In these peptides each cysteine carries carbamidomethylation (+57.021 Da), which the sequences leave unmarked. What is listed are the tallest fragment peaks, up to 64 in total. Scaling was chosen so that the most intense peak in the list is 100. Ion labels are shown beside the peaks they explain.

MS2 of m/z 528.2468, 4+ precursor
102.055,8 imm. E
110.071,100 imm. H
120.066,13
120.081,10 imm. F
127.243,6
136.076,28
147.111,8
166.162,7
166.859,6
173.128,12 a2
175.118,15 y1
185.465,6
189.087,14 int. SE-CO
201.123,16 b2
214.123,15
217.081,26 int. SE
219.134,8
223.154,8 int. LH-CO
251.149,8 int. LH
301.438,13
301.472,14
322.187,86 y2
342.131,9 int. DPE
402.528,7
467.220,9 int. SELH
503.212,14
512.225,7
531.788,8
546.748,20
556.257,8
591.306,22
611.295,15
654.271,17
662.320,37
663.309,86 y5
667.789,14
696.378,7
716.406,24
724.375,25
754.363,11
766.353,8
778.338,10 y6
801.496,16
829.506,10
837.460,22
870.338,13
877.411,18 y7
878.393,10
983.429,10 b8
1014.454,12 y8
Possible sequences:
* LSELHCDQLHVDPEN[Deamidated]FR: confident, 98%
Modified residues: deamidation on N15
Chemical formula: C90H136N26O31S
Calculated monoisotopic mass: 2108.9586 Da
Error: -0.2 ppm
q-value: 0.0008
Neutral mass: 2108.958 Da

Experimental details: The sample is from Sus scrofa domesticus. Digestion of the proteins employed trypsin. Spectra were acquired by HCD fragmentation; the instrument was Q Exactive HF.